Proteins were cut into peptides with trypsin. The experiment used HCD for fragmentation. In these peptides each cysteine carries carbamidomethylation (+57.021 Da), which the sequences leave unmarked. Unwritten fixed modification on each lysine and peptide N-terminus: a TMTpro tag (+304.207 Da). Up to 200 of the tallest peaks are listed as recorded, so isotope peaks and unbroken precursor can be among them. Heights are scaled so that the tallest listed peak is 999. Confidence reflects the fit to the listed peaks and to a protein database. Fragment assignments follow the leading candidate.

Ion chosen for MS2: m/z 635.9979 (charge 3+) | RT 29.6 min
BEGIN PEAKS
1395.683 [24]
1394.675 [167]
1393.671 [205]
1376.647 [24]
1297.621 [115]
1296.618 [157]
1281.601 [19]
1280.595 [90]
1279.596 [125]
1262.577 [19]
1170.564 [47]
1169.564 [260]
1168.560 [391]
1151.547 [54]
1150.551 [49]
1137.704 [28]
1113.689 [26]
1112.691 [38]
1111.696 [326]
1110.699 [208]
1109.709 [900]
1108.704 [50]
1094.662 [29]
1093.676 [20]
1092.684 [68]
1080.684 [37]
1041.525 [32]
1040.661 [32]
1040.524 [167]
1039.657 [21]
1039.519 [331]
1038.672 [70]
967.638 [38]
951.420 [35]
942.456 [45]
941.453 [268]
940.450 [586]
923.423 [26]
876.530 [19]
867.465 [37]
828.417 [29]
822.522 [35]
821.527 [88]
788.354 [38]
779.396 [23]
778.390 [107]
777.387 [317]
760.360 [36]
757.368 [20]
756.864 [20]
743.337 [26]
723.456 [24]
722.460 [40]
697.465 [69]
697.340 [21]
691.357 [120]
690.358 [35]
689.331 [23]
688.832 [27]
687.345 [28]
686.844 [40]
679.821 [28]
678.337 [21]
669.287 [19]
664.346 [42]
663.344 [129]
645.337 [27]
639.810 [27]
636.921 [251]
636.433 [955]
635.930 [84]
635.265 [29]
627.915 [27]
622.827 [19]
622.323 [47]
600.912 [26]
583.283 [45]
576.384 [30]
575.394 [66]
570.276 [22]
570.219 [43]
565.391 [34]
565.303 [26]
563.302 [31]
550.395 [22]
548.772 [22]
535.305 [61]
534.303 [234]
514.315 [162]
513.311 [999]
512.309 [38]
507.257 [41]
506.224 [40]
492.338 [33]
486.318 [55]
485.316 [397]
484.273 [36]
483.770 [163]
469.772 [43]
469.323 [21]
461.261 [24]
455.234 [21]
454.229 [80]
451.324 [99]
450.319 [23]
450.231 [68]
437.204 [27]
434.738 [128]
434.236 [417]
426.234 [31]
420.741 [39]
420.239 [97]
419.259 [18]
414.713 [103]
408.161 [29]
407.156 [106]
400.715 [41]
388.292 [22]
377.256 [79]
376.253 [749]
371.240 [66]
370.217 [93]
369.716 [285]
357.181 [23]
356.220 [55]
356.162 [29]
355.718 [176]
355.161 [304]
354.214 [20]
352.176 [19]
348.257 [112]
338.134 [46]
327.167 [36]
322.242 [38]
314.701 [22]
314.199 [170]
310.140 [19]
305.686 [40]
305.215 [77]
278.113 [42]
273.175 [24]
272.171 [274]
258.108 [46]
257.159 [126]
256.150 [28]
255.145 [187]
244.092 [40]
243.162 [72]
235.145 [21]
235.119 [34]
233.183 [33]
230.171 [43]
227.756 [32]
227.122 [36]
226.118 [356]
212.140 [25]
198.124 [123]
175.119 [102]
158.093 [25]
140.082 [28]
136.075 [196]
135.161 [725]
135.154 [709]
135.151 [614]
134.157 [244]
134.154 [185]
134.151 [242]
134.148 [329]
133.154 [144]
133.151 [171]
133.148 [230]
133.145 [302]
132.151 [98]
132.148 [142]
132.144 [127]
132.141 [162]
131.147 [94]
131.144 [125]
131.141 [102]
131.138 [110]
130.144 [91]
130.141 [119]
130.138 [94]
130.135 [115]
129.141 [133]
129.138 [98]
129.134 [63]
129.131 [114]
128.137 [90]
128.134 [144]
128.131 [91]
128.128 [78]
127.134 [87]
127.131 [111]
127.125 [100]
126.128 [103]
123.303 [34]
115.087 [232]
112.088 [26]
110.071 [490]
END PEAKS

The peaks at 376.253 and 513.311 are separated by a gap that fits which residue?
A difference of 137.058 is observed; it matches histidine (H), residue mass 137.059.

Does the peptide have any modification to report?
No modifications to list.

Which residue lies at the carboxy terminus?
Arginine, symbol R.

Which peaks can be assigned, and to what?
175.119 -> y1 +R | 272.171 -> y2 +P | 371.240 -> y3 +V | 534.303 -> y4 +Y | 663.344 -> y5 +E | 777.387 -> y6 +N | 940.450 -> y7 +Y | 1039.519 -> y8 +V | 1168.560 -> y9 +E | 1296.618 -> y10 +Q | 1393.671 -> y11 +P | 697.340 -> y11^2+ | 376.253 -> b1 +A | 513.311 -> b2 +H | 257.159 -> b2^2+ | 305.686 -> b3^2+ +P | 369.716 -> b4^2+ +Q | 867.465 -> b5 +E | 434.236 -> b5^2+ | 483.770 -> b6^2+ +V | 565.303 -> b7^2+ +Y | 622.323 -> b8^2+ +N | 686.844 -> b9^2+ +E | 158.093 -> y1-NH3 | 255.145 -> y2-NH3 | 354.214 -> y3-NH3 | 645.337 -> y5-H2O | 760.360 -> y6-NH3 | 923.423 -> y7-NH3 | 1150.551 -> y9-H2O | 1151.547 -> y9-NH3 | 1279.596 -> y10-NH3 | 639.810 -> y10-H2O^2+ | 1376.647 -> y11-NH3 | 688.832 -> y11-NH3^2+ | 756.864 -> y12-H2O^2+ | 678.337 -> b9-NH3^2+ | 348.257 -> a1 | 485.316 -> a2 | 198.124 -> PQ-CO internal | 226.118 -> PQ internal | 235.119 -> HP internal | 244.092 -> NE internal | 258.108 -> QE internal | 278.113 -> YN internal | 355.161 -> PQE internal | 407.156 -> YNE internal | 454.229 -> PQEV internal | 506.224 -> EVYN internal | 570.219 -> YNEY internal | 110.071 -> Imm-H | 112.088 -> Imm-R-NH3 | 136.075 -> Imm-Y | 305.215 -> cleaved tag | 126.128 -> tag reporter | 127.125 -> tag reporter | 127.131 -> tag reporter | 127.134 -> tag reporter | 128.128 -> tag reporter | 128.131 -> tag reporter | 128.134 -> tag reporter | 128.137 -> tag reporter | 129.131 -> tag reporter | 129.134 -> tag reporter | 129.138 -> tag reporter | 129.141 -> tag reporter | 130.135 -> tag reporter | 130.138 -> tag reporter | 130.141 -> tag reporter | 130.144 -> tag reporter | 131.138 -> tag reporter | 131.141 -> tag reporter | 131.144 -> tag reporter | 131.147 -> tag reporter | 132.141 -> tag reporter | 132.144 -> tag reporter | 132.148 -> tag reporter | 132.151 -> tag reporter | 133.145 -> tag reporter | 133.148 -> tag reporter | 133.151 -> tag reporter | 133.154 -> tag reporter | 134.148 -> tag reporter | 134.151 -> tag reporter | 134.154 -> tag reporter | 134.157 -> tag reporter | 135.151 -> tag reporter | 135.154 -> tag reporter | 135.161 -> tag reporter | 227.122 -> PQ internal isotope | 256.150 -> y2-NH3 isotope | 273.175 -> y2 isotope | 356.162 -> PQE internal isotope | 370.217 -> b4^2+ isotope | 377.256 -> b1 isotope | 408.161 -> YNE internal isotope | 434.738 -> b5^2+ isotope | 455.234 -> PQEV internal isotope | 484.273 -> b6^2+ isotope | 486.318 -> a2 isotope | 514.315 -> b2 isotope | 535.305 -> y4 isotope | 622.827 -> b8^2+ isotope | 664.346 -> y5 isotope | 687.345 -> b9^2+ isotope | 689.331 -> y11-NH3^2+ isotope | 757.368 -> y12-H2O^2+ isotope | 778.390 -> y6 isotope | 779.396 -> y6 2nd isotope | 941.453 -> y7 isotope | 942.456 -> y7 2nd isotope | 1040.524 -> y8 isotope | 1041.525 -> y8 2nd isotope | 1169.564 -> y9 isotope | 1170.564 -> y9 2nd isotope | 1280.595 -> y10-NH3 isotope | 1281.601 -> y10-NH3 2nd isotope | 1297.621 -> y10 isotope | 1394.675 -> y11 isotope | 1395.683 -> y11 2nd isotope

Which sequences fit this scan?
AHPQEVYNEYVPR - confident, 99%

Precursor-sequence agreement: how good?
The mass error is +0.7 ppm, as the calculated m/z is 635.9975.